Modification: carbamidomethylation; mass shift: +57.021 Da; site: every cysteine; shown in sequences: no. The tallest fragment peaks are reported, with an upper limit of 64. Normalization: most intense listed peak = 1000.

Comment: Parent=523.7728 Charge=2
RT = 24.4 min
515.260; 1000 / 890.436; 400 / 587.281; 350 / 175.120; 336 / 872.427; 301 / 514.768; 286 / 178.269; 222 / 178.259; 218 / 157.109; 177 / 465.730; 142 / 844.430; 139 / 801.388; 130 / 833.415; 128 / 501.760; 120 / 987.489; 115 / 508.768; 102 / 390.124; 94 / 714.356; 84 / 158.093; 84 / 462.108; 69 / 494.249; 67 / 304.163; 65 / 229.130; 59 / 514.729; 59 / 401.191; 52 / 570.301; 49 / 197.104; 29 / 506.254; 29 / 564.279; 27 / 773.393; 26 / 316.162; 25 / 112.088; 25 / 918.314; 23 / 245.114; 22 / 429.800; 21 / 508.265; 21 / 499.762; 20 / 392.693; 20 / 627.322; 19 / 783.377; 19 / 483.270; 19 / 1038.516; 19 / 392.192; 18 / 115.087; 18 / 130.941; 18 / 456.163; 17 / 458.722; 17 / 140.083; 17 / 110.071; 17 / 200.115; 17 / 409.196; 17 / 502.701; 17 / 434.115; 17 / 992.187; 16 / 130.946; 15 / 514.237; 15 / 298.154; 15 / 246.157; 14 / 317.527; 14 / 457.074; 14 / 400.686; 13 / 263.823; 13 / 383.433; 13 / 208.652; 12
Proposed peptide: RGPTASGSSAR (99%)
Chemical formula: C40H71N17O16
Bond coverage: 8 of 10
Source protein: Hypothetical conserved protein (RHE_CH02337, Q2K7R9)
Order taken from the database: P3-A5
Annotation: 112.088 -> R-NH3 immonium, 157.109 -> y1-H2O+, 158.093 -> y1-NH3+, 175.120 -> y1+, 197.104 -> b2-NH3+, 229.130 -> y2-NH3+, 246.157 -> y2+, 316.162 -> y3-NH3+, 392.192 -> b9-H2O++, 483.270 -> b5+, 514.768 -> precursor-H2O++, 515.260 -> precursor-NH3++, 564.279 -> y6+, 570.301 -> b6+, 627.322 -> b7+, 714.356 -> b8+, 773.393 -> a9+, 783.377 -> b9-H2O+, 801.388 -> b9+, 833.415 -> y9+, 844.430 -> a10+, 872.427 -> b10+, 890.436 -> y10+

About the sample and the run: The material is from Rhizobium etli CFN 42. The sample: strain: CFN42; material: bacteroids from root nodules; setting: symbiosis with Phaseolus vulgaris; time: 18 days post-inoculation. The digestion used trypsin. The spectra come from LTQ, and fragmentation was by HCD.